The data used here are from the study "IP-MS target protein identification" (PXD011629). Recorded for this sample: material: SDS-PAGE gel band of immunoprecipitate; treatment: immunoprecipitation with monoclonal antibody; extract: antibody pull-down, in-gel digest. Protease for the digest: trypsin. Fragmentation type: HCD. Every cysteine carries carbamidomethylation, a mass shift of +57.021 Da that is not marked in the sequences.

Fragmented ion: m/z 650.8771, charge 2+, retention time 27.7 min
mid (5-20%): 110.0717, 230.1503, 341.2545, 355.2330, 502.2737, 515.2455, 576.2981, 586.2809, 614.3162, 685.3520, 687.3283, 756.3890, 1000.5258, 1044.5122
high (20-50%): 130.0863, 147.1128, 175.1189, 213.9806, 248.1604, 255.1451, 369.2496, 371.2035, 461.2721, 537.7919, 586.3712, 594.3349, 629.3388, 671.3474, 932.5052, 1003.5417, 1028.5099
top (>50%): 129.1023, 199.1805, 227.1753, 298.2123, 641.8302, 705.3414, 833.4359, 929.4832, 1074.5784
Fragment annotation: 129.10 -> y1-H2O, 130.09 -> y1-NH3, 147.11 -> y1, 199.18 -> a2, 227.18 -> b2, 230.15 -> y2-H2O, 248.16 -> y2, 298.21 -> b3, 341.25 -> a4, 355.23 -> int(LAAV), 369.25 -> b4, 461.27 -> y5, 502.27 -> y10^2, 537.79 -> y11^2, 576.30 -> y6, 594.33 -> y12^2, 687.33 -> y7-H2O, 705.34 -> y7, 833.44 -> y8, 932.51 -> y9, 1003.54 -> y10, 1074.58 -> y11
Putative peptide: LLAAVKEDAAATK (99%)
Modified residues: none | Theoretical neutral mass: 1299.7398 Da | Error: -0.1 ppm | Share of listed intensity explained: 64% | Bonds covered: 10 of 12 | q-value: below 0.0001 | Protein match: Kinectin (KTN1, Q86UP2) | Protein positions: 340-352 | Protein's organism: Homo sapiens | Observed mass: 1299.740 Da | Order not fixed by the main ion series: none